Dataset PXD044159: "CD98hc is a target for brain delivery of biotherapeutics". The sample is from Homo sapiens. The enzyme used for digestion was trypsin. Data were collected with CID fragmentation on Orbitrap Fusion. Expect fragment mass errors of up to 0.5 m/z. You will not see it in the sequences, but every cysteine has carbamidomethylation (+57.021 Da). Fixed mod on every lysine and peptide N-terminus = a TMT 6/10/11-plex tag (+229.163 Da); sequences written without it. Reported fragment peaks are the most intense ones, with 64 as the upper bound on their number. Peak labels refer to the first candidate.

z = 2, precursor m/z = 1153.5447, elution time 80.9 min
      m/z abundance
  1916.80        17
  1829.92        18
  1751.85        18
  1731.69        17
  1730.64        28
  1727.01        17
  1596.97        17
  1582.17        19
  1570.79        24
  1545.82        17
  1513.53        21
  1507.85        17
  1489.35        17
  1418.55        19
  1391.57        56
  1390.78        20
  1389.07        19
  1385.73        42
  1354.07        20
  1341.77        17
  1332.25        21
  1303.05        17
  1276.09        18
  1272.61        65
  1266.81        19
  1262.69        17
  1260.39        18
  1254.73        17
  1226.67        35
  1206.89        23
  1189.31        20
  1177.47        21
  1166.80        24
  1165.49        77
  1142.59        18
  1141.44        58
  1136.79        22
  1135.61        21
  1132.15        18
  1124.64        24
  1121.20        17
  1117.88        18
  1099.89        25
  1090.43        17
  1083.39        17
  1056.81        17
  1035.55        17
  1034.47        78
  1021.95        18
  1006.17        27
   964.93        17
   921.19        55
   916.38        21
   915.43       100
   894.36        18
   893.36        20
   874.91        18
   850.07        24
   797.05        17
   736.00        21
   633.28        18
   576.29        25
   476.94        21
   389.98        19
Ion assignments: 915.43: y8, 1034.47: b8, 1165.49: b9, 1272.61: y11, 1141.44: y10, 1391.57: b11, 921.19: b7, 1385.73: y12, 1730.64: y16, 576.29: b3, 1570.79: y15, 850.07: b6, 476.94: b2, 1513.53: y14, 916.38: y8+i, 893.36: a7, 389.98: b1, 1142.59: y10+i, 633.28: y5, 1829.92: y17, 1262.69: b10, 1731.69: y16+i, 1916.80: y18, 1545.82: b13, 1035.55: b8+i
Top candidate: CSVCGGAIMPEPGQEETVR
Reliability: 99%
Competing matches: -
Mass error: +1.9 ppm
Share of listed intensity explained: 53%
Bond coverage: 13 of 18
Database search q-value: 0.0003
From protein: Thyroid receptor-interacting protein 6 (TRIP6, Q15654)
Protein's organism: Homo sapiens
Neutral mass: 2305.075 Da
Order taken from the database: P12-G13, E15-R19